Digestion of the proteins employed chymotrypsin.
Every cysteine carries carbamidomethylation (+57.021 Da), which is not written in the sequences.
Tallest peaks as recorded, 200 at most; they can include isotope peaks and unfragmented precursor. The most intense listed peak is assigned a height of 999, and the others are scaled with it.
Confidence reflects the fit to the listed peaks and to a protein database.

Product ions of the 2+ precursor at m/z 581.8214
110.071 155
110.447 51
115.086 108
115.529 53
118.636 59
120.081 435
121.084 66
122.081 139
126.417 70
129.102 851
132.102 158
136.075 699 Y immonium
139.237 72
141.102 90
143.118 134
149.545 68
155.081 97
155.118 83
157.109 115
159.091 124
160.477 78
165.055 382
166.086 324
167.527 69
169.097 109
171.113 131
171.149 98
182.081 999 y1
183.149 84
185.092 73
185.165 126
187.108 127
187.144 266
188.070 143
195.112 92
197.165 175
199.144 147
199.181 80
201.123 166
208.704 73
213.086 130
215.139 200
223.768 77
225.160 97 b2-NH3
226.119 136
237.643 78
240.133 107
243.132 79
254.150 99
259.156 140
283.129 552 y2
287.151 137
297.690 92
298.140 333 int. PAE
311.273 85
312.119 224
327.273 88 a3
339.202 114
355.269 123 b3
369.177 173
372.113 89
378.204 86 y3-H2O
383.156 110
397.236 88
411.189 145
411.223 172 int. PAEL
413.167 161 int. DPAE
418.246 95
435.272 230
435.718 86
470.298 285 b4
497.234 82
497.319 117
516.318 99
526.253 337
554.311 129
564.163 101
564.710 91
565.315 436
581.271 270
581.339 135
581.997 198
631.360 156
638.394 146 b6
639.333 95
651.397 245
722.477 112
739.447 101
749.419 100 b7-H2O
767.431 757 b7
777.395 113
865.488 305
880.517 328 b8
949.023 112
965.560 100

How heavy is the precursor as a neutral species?
1161.628 Da, the result of (m/z minus 1.00728) times 2.

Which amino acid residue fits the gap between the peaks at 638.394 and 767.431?
For a gap of 129.037, the match is glutamate (E), with residue mass 129.043.

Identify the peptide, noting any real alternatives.
  KIIDPAELTY | 99%